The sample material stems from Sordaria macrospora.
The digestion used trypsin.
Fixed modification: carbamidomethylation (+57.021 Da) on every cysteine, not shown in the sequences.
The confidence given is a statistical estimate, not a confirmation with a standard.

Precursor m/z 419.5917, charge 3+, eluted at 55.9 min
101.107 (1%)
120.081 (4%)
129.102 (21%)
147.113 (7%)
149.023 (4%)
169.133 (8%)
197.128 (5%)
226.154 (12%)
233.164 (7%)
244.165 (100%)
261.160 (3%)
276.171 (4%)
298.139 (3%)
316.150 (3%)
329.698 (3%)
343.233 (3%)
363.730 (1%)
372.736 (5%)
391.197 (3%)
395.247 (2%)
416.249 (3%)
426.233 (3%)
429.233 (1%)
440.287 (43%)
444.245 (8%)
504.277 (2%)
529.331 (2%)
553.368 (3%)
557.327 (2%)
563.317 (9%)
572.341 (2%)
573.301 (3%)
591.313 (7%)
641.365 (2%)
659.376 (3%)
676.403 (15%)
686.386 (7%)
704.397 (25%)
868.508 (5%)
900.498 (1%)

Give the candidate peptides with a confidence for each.
IFKDSLLPVPK
Certainty: very high, 99%

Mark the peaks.
y1: 147.113
y2: 244.165
y3: 343.233
y4: 440.287
y5: 553.368
y8: 868.508
y10²⁺: 572.341
b2: 261.160
b4: 504.277
b5: 591.313
b6: 704.397
y1-H2O: 129.102
y2-H2O: 226.154
b5-H2O: 573.301
b6-H2O: 686.386
a2: 233.164
a5: 563.317
a6: 676.403
int(PV-CO): 169.133
int(PV): 197.128
int(FK): 276.171
int(DSL-H2O): 298.139
int(DSL): 316.150
int(FKD): 391.197
int(DSLL): 429.233
int(KDSL): 444.245
imm(K): 101.107
imm(F): 120.081